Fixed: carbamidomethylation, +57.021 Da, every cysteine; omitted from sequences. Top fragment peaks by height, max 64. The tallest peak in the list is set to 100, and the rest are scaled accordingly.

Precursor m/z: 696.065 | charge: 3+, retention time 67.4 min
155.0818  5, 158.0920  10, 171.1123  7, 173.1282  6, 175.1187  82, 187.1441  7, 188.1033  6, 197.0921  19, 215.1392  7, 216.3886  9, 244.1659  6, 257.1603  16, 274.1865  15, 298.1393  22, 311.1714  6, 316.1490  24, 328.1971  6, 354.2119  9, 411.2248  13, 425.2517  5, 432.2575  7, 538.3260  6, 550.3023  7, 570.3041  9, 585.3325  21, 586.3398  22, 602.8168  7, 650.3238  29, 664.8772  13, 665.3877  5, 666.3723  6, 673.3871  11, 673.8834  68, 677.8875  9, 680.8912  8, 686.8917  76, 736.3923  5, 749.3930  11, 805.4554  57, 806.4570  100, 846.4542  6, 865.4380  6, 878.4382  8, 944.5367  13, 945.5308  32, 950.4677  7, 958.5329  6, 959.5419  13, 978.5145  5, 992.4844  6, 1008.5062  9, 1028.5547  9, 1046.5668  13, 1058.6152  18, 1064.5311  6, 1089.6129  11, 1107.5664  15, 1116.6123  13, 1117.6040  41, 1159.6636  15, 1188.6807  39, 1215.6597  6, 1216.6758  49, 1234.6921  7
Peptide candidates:
#1 NTILVKWLPQNDLLGHPK (prob. 60%)
#2 another sequence or form (prob. 40%)
Neutral mass: 2085.173 Da
Interpreted peaks: 188.1033 a2; 244.1659 y2; 311.1714 b3-H2O

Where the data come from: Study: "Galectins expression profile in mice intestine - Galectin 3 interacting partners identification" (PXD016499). The origin of the sample is Mus musculus. Sample details: strain: C57BL/6; material: jejunum enterocytes. The proteins had been digested by trypsin. Peptides were fragmented with HCD.